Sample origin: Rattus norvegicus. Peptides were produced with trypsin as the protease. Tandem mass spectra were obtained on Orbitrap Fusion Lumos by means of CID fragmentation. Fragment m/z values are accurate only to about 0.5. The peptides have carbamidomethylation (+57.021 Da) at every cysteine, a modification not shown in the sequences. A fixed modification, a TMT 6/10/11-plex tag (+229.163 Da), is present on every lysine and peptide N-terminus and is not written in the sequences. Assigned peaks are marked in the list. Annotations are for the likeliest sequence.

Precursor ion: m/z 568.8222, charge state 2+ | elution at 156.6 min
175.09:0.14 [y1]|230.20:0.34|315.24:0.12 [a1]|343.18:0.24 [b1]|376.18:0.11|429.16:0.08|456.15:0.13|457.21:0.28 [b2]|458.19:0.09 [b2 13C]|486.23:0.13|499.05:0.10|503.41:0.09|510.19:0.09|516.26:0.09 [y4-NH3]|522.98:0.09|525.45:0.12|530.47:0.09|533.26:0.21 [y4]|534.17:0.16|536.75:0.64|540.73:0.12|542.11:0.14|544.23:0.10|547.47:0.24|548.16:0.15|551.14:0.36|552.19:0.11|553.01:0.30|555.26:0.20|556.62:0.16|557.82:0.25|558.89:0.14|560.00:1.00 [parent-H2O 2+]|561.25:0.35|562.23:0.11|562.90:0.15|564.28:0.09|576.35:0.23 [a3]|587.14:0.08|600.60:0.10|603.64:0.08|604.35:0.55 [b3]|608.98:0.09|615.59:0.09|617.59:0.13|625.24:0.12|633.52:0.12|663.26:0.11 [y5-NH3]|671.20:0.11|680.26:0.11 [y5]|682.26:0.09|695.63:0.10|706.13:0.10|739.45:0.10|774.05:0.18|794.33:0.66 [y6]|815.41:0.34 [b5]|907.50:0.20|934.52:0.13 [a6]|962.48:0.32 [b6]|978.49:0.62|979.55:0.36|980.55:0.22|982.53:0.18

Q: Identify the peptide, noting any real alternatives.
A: INFPNFR
How sure: probable, 95%

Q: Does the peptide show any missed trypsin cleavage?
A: None present.

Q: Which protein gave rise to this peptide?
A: MICOS complex subunit MIC13 (Micos13, M0R719), residues 76 to 82.

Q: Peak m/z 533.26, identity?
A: The ion at m/z 533.26 is y4, corresponding to the last 4 residues (PNFR), charge 1+.